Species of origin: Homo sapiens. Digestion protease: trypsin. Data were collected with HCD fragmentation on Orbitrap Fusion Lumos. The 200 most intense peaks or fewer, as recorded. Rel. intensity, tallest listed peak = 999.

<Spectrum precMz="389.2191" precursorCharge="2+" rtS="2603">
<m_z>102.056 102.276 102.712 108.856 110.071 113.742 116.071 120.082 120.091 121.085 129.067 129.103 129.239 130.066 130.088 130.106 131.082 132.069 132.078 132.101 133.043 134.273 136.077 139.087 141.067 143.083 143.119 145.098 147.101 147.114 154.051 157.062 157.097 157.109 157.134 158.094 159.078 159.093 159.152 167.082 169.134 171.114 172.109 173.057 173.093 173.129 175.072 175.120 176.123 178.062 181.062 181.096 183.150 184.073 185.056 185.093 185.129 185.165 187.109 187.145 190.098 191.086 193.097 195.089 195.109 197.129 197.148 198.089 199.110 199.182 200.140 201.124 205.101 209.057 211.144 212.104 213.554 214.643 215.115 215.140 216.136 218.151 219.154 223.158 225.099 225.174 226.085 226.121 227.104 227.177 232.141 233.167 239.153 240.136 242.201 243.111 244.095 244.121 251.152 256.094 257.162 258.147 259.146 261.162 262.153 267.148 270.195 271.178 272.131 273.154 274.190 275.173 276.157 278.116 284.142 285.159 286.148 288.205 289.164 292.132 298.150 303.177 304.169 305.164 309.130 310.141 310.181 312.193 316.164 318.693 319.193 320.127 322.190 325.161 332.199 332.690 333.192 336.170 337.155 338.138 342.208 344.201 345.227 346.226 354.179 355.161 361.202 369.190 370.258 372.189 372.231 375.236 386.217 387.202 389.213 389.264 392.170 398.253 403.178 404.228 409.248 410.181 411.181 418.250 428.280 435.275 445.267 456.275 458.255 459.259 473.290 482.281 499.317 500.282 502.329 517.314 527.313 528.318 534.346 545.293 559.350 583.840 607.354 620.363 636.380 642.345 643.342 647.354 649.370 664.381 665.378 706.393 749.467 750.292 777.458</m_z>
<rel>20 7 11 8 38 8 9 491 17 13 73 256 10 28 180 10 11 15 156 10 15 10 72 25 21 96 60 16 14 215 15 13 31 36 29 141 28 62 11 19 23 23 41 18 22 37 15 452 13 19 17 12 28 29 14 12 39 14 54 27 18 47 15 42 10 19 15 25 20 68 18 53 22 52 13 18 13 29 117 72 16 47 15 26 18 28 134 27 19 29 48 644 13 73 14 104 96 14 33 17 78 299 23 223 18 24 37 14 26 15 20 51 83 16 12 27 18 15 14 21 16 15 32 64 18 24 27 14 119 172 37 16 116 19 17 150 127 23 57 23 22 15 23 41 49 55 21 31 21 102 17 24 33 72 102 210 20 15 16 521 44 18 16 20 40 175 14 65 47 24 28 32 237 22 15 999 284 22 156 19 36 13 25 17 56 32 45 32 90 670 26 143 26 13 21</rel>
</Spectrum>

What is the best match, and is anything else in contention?
AGN[+0.9840]VIFR
Assignment confidence: very strong, 99%

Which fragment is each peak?
y1 (175.120) | y2 (322.190) | y3 (435.275) | y4 (534.346) | y5 (649.370) | y6 (706.393) | b2 (129.067) | b3 (244.095) | y1-H2O (157.109) | y1-NH3 (158.094) | y2-NH3 (305.164) | y3-NH3 (418.250) | y4-NH3 (517.314) | b3-H2O (226.085) | immonium F (120.082) | immonium F isotope (121.085) | y1 isotope (176.123)

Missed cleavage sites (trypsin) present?
No missed sites.

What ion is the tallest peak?
The peak at m/z 517.314 is y4-NH3: the last 4 residues (VIFR), charge 1+ after loss of ammonia.

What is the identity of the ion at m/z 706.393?
m/z 706.393 = y6; the last 6 residues (GNVIFR), charge 1+.